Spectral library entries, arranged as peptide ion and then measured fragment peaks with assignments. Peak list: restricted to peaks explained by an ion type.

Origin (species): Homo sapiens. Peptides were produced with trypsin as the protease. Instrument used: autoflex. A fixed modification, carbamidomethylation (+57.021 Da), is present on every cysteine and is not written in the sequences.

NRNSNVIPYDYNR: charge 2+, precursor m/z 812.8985
271.150	6	b(2)
368.165	6	b(3)-NH3
376.147	9	int. PYD
435.197	5	y(3)-NH3
452.223	100	y(3)
550.229	10	y(4)-NH3
567.249	7	y(4)
569.240	8	b(5)-NH3
586.268	9	b(5)
657.337	10	a(6)
668.314	15	b(6)-NH3
685.339	8	b(6)
770.423	14	a(7)
781.397	20	b(7)-NH3
798.419	66	b(7)
803.883	19	p-H2O++
804.384	90	p-NH3++
810.339	28	y(6)-NH3
827.366	94	y(6)
940.444	21	y(7)
1173.559	60	b(10)
Certainty: confident, 99%

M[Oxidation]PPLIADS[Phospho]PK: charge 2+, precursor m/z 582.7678
324.135	11	b(3)-H2O
342.145	7	b(3)
411.740	10	y(8)-H3PO4++
427.238	8	a(4)
428.209	14	y(4)-H3PO4
455.227	11	b(4)
460.725	27	y(8)++
499.255	9	y(5)-H3PO4
509.255	30	y(9)++
533.786	10	p-H3PO4++
550.769	45	p-CH4SO++
573.771	16	p-H2O++
574.258	13	p-NH3++
597.227	25	y(5)
612.327	6	y(6)-H3PO4
710.311	28	y(6)
725.413	23	y(7)-H3PO4
822.472	23	y(8)-H3PO4
823.394	25	y(7)
919.513	9	y(9)-H3PO4
920.447	100	y(8)
1017.502	13	y(9)
Certainty: confident, 99%

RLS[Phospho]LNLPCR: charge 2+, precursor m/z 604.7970
415.172	5	y(3)-NH3
432.199	6	y(3)
526.754	2	y(8)++
545.283	4	y(4)
555.812	100	p-H3PO4++
596.288	4	p-NH3++
679.416	5	b(6)-H3PO4
772.411	4	y(6)
777.398	7	b(6)
Certainty: confident, 98%